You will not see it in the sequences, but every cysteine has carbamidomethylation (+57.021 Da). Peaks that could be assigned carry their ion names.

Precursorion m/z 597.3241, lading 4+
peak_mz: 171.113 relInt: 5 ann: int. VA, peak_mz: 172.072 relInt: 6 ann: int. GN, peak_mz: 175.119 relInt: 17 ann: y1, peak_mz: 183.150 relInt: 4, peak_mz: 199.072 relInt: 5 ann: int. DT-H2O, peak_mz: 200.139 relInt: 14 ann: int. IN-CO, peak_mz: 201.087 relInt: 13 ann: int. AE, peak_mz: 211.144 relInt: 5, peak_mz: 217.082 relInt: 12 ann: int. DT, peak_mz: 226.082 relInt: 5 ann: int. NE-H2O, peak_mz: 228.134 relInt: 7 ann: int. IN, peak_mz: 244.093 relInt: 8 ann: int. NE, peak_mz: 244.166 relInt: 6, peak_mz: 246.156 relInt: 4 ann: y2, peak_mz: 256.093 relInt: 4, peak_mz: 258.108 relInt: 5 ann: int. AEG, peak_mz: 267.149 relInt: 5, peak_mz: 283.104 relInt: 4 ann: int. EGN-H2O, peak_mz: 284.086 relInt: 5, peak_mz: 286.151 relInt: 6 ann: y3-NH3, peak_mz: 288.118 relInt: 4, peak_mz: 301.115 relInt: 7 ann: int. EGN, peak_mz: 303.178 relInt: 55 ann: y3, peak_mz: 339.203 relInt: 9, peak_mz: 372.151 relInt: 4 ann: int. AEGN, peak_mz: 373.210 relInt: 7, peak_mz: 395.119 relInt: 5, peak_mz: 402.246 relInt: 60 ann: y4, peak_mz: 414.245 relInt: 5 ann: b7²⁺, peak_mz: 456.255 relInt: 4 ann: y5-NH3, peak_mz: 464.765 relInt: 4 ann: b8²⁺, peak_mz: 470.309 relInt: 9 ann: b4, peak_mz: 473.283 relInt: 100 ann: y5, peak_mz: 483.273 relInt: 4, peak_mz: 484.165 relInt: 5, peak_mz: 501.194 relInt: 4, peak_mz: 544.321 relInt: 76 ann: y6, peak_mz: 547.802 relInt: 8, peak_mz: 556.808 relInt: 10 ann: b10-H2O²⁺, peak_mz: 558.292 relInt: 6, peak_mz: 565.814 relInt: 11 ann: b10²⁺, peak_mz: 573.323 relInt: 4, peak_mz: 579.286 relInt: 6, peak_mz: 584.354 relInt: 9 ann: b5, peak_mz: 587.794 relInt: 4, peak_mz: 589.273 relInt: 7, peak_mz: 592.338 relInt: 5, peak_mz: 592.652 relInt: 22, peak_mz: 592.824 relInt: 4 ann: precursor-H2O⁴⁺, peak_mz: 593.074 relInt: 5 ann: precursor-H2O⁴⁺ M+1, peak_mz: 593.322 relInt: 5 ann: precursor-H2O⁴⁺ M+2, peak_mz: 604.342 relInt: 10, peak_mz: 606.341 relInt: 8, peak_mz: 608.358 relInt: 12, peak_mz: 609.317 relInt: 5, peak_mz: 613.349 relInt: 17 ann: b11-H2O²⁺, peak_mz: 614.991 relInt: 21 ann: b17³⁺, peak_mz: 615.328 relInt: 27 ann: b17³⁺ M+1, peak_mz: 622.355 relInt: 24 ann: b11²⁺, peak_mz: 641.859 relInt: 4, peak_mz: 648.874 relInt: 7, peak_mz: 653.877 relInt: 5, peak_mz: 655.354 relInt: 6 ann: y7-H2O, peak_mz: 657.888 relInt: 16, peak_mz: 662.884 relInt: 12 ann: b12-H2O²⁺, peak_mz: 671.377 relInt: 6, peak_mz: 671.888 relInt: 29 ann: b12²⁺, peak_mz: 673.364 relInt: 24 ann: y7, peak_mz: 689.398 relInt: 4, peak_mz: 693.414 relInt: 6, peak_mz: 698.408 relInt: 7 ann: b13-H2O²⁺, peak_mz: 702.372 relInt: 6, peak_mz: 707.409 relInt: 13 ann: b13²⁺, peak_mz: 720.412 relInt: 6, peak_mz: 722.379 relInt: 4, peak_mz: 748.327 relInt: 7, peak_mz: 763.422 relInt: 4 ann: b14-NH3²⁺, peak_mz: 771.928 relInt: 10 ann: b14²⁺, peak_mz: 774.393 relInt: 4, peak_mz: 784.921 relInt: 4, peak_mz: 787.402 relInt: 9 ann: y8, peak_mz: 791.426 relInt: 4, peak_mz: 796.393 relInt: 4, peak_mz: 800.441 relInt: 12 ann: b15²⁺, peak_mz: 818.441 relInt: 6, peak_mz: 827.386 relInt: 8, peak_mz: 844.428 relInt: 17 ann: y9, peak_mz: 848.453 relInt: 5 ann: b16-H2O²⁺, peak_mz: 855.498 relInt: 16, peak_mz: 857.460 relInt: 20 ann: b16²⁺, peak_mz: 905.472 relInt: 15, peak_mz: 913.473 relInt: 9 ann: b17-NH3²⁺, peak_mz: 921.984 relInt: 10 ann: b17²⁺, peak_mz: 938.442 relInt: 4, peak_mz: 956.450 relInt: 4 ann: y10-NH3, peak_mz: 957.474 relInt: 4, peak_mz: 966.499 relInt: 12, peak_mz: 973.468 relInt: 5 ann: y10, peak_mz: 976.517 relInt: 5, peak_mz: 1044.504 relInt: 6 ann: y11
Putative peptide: RVTINKDTTTIVAEGNEAAVGAR
Confidence in the match: high, 99%
Modifications: none
Matched intensity: 71%
Bonds covered: 17 of 22
Neutral mass: 2385.267 Da
Stretches of unproven order: R1-I4, K6-D7

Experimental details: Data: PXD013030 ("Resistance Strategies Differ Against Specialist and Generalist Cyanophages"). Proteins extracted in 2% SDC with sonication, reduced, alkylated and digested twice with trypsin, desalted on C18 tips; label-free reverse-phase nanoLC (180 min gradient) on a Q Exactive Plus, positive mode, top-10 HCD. Conditions of this sample: organism: Synechococcus; treatment: cyanophage infection. The proteins underwent trypsin digestion. Ion dissociation was performed by HCD.